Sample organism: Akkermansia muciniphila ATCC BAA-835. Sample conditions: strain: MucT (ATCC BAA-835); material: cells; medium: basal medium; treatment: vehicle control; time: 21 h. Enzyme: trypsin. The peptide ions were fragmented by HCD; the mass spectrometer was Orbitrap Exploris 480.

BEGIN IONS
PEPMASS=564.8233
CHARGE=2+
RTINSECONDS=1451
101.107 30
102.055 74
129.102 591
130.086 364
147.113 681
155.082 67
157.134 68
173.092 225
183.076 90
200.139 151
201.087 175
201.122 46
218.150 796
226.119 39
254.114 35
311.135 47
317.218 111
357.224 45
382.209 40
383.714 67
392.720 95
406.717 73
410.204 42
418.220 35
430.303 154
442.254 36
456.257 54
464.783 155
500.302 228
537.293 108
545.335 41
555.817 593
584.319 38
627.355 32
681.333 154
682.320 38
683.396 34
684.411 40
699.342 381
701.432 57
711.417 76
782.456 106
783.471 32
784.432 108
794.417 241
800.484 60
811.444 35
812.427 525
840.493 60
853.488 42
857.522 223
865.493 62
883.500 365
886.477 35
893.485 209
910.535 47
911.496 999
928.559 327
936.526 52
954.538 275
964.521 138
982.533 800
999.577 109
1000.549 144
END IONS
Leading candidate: EAAGVRDIVAK (confident)
Formula: C48H85N15O16
Theoretical neutral mass: 1127.6299 Da
Cleavages seen: 9 of 10
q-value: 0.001
Species: Akkermansia muciniphila
Neutral mass: 1127.632 Da
Peptide ends: one end was not made by the enzyme
Annotation: {"Imm-K": 101.107, "a1": 102.055, "y1-H2O": 129.102, "y1-NH3": 130.086, "y1": 147.113, "a2": 173.092, "b2-H2O": 183.076, "y2-H2O": 200.139, "b2": 201.087, "y2-NH3": 201.122, "y2": 218.150, "b3-H2O": 254.114, "b4-H2O": 311.135, "y3": 317.218, "b8++": 406.717, "b5-H2O": 410.204, "y4": 430.303, "y9++": 464.783, "y10++": 500.302, "y5": 545.335, "parent-H2O++": 555.817, "b6": 584.319, "b7-H2O": 681.333, "b7-NH3": 682.320, "y6-NH3": 684.411, "b7": 699.342, "y6": 701.432, "y7-NH3": 783.471, "a8": 784.432, "b8-H2O": 794.417, "b8": 812.427, "y8-NH3": 840.493, "y8": 857.522, "a9": 883.500, "b9-H2O": 893.485, "b9": 911.496, "y9": 928.559, "a10": 954.538, "b10-H2O": 964.521, "b10": 982.533}